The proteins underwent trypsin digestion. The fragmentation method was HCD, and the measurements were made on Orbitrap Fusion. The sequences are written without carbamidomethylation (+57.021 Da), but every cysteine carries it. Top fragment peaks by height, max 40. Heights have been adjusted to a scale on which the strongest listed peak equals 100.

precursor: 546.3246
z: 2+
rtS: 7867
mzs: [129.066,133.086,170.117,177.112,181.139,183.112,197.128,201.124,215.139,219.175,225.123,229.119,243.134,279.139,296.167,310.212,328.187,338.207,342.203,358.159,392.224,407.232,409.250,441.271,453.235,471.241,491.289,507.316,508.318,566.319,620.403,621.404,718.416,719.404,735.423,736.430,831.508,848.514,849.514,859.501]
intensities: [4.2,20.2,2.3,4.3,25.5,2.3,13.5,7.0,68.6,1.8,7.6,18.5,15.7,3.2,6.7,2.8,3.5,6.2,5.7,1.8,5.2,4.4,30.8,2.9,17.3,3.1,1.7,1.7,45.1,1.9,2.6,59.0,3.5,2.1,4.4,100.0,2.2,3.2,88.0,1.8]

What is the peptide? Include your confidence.
EIIDLVLDR[Label:13C(6)] (99%)

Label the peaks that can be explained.
736.430 y6, 849.514 y7, 215.139 a2, 621.404 y5, 508.318 y4, 409.250 y3, 181.139 y1, 229.119 int(ID), 453.235 b4-H2O, 243.134 b2, 225.123 b2-H2O, 201.124 int(ID-CO), 296.167 y2, 338.207 b3-H2O, 342.203 int(IID), 392.224 y3-NH3, 328.187 int(DLV), 718.416 y6-H2O, 279.139 y2-NH3, 471.241 b4, 441.271 int(IDLV), 831.508 y7-H2O, 719.404 y6-NH3, 566.319 b5-H2O, 491.289 y4-NH3

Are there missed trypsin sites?
Zero missed sites.

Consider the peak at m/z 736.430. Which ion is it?
m/z 736.430 represents y6, namely the last 6 residues (DLVLDR), charge 1+.